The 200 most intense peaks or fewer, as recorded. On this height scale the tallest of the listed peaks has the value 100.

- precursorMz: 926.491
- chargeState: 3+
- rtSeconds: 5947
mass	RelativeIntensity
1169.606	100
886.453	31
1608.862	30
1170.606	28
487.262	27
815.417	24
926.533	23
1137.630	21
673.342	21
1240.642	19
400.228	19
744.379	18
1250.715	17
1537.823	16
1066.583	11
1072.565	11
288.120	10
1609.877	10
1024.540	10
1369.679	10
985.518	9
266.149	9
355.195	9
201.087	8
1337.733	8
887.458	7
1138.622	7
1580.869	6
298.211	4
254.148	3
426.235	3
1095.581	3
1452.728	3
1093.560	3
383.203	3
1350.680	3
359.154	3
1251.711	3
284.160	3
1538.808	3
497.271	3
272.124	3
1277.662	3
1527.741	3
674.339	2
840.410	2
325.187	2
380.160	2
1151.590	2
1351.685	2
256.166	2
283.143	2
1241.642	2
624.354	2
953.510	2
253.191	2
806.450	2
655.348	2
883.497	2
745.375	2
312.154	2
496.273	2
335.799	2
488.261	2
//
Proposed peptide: ALLTDPDRLAALSAEAPSVAAAWSPQR
Match probability: 0.99
Modified residues: none
Calculated mass: 2776.4508 Da
Explained intensity: 85%
Backbone bonds with an ion: 16 of 26
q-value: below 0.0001
Precursor neutral mass: 2776.451 Da
Order not shown by the fragments: A1-L3, T4-A10, P25-R27
Explained peaks:
int. AE 201.087
int. LAA 256.166
int. PSV-H2O 266.149
int. AEA 272.124
int. PSV 284.160
int. SAE 288.120
b3 298.211
int. APSV 355.195
int. SAEA 359.154
y3-NH3 383.203
y3 400.228
int. PSVAA 426.235
y4 487.262
y4 M+1 488.261
b5-H2O 496.273
int. PSVAAA 497.271
y5 673.342
y5 M+1 674.339
y6 744.379
y7 815.417
y8 886.453
y8 M+1 887.458
y9 985.518
b10 1066.583
y10 1072.565
b11 1137.630
y11-H2O 1151.590
y11 1169.606
y11 M+1 1170.606
y12 1240.642
y12 M+1 1241.642
b12 1250.715
b12 M+1 1251.711
b13 1337.733
y13 1369.679
y15 1527.741
b15 1537.823
a16 1580.869
b16 1608.862
b16 M+1 1609.877

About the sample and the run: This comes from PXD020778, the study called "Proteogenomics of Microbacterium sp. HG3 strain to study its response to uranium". Sample organism: Microbacterium sp. The sample: strain: HG3. Digestion was done with trypsin. Run on Q Exactive HF.